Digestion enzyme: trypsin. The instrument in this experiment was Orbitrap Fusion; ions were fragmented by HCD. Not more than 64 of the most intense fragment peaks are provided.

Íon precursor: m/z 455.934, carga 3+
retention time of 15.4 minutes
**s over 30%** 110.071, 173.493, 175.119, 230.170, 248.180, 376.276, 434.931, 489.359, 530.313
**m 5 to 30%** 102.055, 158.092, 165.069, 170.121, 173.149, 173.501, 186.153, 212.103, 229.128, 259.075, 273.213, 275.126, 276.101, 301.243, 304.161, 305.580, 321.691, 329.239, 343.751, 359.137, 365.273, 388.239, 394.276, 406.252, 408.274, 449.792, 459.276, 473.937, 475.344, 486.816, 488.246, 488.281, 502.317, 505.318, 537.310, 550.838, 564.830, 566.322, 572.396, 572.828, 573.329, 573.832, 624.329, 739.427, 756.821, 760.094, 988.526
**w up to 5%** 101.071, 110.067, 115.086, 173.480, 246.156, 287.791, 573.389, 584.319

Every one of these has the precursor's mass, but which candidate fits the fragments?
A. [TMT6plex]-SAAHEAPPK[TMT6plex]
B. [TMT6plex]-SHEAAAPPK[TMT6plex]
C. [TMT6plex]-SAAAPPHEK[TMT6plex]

C, i.e. [TMT6plex]-SAAAPPHEK[TMT6plex].

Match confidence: 99%
Peak assignments: 376.276 [y(1)], 505.318 [y(2)], 321.691 [y(3) 2+], 739.427 [y(4)], 388.239 [b(2)], 459.276 [b(3)], 530.313 [b(4)], 502.317 [a(4)], 102.055 [Imm-E], 110.071 [Imm-H], 230.170 [tag ion]